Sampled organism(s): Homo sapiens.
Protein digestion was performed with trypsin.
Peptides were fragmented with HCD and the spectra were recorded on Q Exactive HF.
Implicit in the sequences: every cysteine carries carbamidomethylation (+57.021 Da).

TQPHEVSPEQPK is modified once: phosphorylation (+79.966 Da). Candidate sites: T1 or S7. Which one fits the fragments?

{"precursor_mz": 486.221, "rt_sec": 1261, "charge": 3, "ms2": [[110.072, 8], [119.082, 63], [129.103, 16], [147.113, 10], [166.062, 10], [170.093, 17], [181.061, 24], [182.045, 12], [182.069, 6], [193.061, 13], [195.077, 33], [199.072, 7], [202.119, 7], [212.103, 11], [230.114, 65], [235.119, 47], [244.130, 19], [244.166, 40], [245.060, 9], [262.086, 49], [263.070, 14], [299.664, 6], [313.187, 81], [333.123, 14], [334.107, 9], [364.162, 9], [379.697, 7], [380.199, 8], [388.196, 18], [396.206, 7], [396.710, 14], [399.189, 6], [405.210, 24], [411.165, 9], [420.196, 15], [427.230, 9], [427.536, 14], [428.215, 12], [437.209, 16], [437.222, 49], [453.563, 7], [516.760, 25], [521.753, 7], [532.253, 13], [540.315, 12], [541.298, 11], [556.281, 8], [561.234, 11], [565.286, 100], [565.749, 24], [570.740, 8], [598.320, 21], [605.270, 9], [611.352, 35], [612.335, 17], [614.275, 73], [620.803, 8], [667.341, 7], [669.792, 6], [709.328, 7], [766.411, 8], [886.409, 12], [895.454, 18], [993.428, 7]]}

The site is S7: TQPHEVS[Phospho]PEQPK. S7 fits b2 at 230.114, y9++ at 565.749 and y10++ at 614.275; the alternative, T1, fails to.

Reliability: 99%
Ion assignments:
H immonium: 110.072
y1-H2O: 129.103
y1: 147.113
a2: 202.119
b2-H2O: 212.103
b2: 230.114
y2: 244.166
y5++: 299.664
PHE internal: 364.162
p-H3PO4+++: 453.563
y9-H3PO4++: 516.760
y10-H3PO4++: 565.286
y9++: 565.749
y5: 598.320
y10-H2O++: 605.270
y10++: 614.275
y6-H3PO4: 667.341
y11-NH3++: 669.792
y7-H3PO4: 766.411
y8-H3PO4: 895.454
y8: 993.428